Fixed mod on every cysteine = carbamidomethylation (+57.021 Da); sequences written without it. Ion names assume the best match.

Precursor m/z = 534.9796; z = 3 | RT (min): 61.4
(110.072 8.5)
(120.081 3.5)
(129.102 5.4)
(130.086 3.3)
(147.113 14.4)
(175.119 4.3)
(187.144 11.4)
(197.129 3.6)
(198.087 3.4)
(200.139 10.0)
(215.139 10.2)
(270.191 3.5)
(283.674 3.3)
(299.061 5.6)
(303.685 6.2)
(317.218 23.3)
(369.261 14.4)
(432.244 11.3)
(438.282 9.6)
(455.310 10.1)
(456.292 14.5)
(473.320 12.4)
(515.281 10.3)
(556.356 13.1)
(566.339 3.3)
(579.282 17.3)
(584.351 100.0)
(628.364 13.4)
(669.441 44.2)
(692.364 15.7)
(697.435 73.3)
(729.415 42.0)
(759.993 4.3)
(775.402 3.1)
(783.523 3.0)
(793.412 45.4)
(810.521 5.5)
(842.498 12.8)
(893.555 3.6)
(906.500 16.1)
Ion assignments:
129.102	y1-H2O
130.086	y1-NH3
147.113	y1
187.144	internal LT-CO
197.129	internal LT-H2O
215.139	internal LT
270.191	b2
283.674	b5-H2O^2+
317.218	y3
369.261	b3
432.244	y4
438.282	b4-H2O
456.292	b4
515.281	y5-CH4SO
556.356	a5
566.339	b5-H2O
579.282	y5
584.351	b5
628.364	y6-CH4SO
669.441	a6
692.364	y6
697.435	b6
729.415	y7-CH4SO
775.402	y7-H2O
793.412	y7
810.521	b7
842.498	y8-CH4SO
893.555	b8-H2O
906.500	y8
Possible identities:
* RIVSQLLTLM(ox)DGLK (99%)
Molecular formula: C70H127N19O21S; Precursor error: -0.3 ppm; Matched intensity: 88%; Backbone bonds with an ion: 11 of 13; Observed mass: 1601.917 Da

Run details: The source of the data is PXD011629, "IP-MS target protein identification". Experimental condition: material: SDS-PAGE gel band of immunoprecipitate; treatment: immunoprecipitation with monoclonal antibody; extract: antibody pull-down, in-gel digest. Cleaved with trypsin. Ions fragmented via HCD.